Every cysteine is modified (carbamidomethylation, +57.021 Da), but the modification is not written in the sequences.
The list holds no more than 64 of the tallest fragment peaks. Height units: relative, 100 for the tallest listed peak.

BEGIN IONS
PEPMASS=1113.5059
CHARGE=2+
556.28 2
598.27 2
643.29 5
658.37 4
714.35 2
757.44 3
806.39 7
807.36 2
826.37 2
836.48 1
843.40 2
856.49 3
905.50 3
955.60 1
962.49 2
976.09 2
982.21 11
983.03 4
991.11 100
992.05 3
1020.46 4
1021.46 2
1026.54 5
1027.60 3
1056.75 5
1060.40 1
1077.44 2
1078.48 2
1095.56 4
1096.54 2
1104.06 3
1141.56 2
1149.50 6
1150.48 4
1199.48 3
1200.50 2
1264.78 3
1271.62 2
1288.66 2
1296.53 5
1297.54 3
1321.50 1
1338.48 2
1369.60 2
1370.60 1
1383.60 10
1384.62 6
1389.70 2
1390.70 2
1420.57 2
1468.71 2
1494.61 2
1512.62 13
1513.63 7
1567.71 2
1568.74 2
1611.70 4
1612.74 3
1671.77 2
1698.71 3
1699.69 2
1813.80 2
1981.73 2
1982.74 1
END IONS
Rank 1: NMPANSVESFEDVYSFVYK
Reliability: 99%
Modifications: none | Formula: C101H144N22O33S | Mass error: -0.6 ppm | Share of listed intensity explained: 71% | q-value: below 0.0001 | Neutral mass: 2224.997 Da | Residues the ladder does not order: N1-M2, P3-N5, F16-K19
Peak labels:
* 991.11 = y_17^2+
* 1512.62 = y_12
* 982.21 = y_17-H2O^2+
* 1383.60 = y_11
* 806.39 = y_6
* 1513.63 = y_12 13C
* 1149.50 = y_9
* 1384.62 = y_11 13C
* 643.29 = y_5
* 1296.53 = y_10
* 1020.46 = y_8
* 1611.70 = y_13
* 1150.48 = y_9 13C
* 1612.74 = y_13 13C
* 1698.71 = y_14
* 1297.54 = y_10 13C
* 905.50 = y_7
* 598.27 = b_6-NH3
* 1077.44 = b_10
* 807.36 = y_6 13C
* 1420.57 = b_13
* 1699.69 = y_14 13C
* 1021.46 = y_8 13C
* 1078.48 = b_10 13C
* 556.28 = y_4
* 1321.50 = b_12

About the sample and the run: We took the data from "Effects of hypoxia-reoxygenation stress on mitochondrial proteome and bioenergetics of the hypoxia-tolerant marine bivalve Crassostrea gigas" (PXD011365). The material is from Magallana gigas. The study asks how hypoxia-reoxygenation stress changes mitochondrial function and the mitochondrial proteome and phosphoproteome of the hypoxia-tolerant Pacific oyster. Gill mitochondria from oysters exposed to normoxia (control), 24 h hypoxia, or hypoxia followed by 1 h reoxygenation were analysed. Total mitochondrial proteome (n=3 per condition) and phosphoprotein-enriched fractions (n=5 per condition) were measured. Sample details: material: gill mitochondria; extract: phosphoprotein-enriched mitochondrial proteins. The proteins were cleaved with trypsin. Fragment m/z values are accurate only to about 0.5.